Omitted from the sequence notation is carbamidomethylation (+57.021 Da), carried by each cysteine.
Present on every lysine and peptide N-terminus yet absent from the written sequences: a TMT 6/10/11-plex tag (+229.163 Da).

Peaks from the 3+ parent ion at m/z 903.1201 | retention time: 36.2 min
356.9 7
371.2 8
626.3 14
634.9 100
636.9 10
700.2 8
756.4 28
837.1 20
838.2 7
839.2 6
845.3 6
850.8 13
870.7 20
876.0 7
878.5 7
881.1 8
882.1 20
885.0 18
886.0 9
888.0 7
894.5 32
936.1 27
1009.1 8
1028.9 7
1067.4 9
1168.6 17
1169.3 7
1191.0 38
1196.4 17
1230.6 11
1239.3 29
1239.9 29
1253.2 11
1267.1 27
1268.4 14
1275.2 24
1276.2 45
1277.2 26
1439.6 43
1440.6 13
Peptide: PPVQGEVMEGADNQGAGEQGRPVR
Estimated probability: 90%
Mods: only the fixed ones; Elemental formula: C109[13C]4H184N35[15N]O39S; Mass error: +1.4 ppm; Bond coverage: 10 of 23; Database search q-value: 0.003; Species: Homo sapiens
Peaks accounted for: [(356.9, "y(6)(2+)"), (371.2, "y(3)"), (626.3, "y(12)-17(2+) or y(12)-18(2+)"), (634.9, "y(12)(2+)"), (756.4, "y(15)(2+)"), (837.1, "b(6)"), (838.2, "b(6) M+1"), (881.1, "y(8)-17"), (936.1, "y(18)(2+) or b(7)"), (1028.9, "y(20)(2+)"), (1067.4, "b(8)"), (1169.3, "b(21)(2+)"), (1191.0, "y(23)(2+)"), (1196.4, "b(9)"), (1253.2, "b(10)"), (1267.1, "b(23)(2+)"), (1268.4, "y(12)"), (1439.6, "b(12)"), (1440.6, "b(12) M+1")]

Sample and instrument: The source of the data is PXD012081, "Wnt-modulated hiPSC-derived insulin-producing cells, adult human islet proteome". The biological material was derived from Homo sapiens. Sample conditions: run type: fraction series; material: hiPSC-derived pancreatic endocrine cells and adult pancreatic islets (mixed in TMT pool); extract: basic pH reversed-phase peptide fraction. The proteins were cleaved with trypsin. Mass spectrometer: Orbitrap Fusion. Fragmentation method: CID. Fragments were measured at unit resolution, so match them within 0.5 m/z.